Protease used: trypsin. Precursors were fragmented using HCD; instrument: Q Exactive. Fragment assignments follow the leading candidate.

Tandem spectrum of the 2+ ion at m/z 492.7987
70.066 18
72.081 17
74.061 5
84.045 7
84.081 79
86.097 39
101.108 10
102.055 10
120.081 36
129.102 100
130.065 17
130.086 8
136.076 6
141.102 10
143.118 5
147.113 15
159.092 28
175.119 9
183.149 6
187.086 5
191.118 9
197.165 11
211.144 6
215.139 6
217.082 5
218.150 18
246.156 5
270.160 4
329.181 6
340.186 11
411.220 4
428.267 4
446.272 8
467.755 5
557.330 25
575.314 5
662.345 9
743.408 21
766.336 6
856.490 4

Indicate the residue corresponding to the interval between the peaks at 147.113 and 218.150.
The separation is 71.037, consistent with alanine (A) at residue mass 71.037.

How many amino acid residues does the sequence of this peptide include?
Number of residues: 8.

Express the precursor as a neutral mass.
Mass (neutral) 983.583 Da, computed as (m/z − 1.00728) × 2.

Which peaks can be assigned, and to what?
y1 (147.113) | y2 (218.150) | y5 (557.330) | y6 (743.408) | y7 (856.490) | b3 (428.267) | y1-H2O (129.102) | y1-NH3 (130.086) | y3-H2O (329.181) | y5-H2O++ (270.160) | a1 (101.108) | internal PIE (340.186) | internal PIEA (411.220) | immonium P (70.066) | immonium E-H2O (84.045) | immonium K-NH3 (84.081) | immonium L/I (86.097) | immonium E (102.055) | immonium W (159.092)

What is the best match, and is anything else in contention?
KIWPIEAK, probability 99%

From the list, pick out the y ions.
y1, y2, y5, y6 and y7.